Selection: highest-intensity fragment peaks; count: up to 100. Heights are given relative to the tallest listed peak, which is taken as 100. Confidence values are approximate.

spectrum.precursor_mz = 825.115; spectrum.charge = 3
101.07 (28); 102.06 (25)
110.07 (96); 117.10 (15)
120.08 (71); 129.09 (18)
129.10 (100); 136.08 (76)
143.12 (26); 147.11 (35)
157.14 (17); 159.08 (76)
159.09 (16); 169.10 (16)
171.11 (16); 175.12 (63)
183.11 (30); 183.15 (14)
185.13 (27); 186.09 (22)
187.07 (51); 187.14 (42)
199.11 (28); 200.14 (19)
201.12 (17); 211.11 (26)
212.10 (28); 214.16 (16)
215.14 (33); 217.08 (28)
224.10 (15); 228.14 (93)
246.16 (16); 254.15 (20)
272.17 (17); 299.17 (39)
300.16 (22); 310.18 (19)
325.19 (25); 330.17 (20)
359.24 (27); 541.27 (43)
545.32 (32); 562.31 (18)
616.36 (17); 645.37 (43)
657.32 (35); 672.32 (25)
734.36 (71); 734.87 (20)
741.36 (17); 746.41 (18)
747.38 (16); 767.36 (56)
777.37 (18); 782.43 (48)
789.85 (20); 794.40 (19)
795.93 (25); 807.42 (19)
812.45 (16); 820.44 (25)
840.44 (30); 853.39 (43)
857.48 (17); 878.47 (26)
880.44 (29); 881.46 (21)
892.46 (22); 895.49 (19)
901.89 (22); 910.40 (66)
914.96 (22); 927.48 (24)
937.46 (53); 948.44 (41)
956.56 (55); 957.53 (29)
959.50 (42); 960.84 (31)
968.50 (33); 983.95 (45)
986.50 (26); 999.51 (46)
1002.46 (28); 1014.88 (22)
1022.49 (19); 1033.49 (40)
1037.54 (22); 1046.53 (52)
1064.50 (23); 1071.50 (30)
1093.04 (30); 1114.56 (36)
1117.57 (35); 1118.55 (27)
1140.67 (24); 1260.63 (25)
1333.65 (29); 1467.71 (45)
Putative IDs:
  KPIIYAGGGVIASEASDDLAWLAR | 90%
Calculated mass: 2472.3013 Da
Bonds covered: 11 of 23
Protein match: Acetolactate synthase (ilvB, A0A4P6HKF5)
Protein positions: 204-227
Measured neutral mass: 2472.323 Da
Order taken from the database: K1-G9, I11-A12, S13-E14, D17-L19
Ions assigned: {"175.12": "y1", "246.16": "y2", "359.24": "y3", "545.32": "y4", "616.36": "y5", "959.50": "y8", "1046.53": "y9", "1117.57": "y10", "1333.65": "y12", "857.48": "b9", "956.56": "b10", "1140.67": "b12", "1114.56": "b22²⁺", "102.06": "imm. E", "136.08": "imm. Y", "159.09": "imm. W"}
Probably co-isolated: TLATWADGADLPTLNYEPATHIFEMPPGDR, charge 4, m/z 825.65; its peaks: b2 215.14, y5 541.27, y6 672.32, b10 1002.46, y13 1467.71

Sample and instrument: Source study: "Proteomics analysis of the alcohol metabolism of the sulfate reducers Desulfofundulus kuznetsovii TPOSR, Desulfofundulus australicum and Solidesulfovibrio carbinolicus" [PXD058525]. The enzyme used for digestion was trypsin. Run on Orbitrap Exploris 480, fragmented with HCD.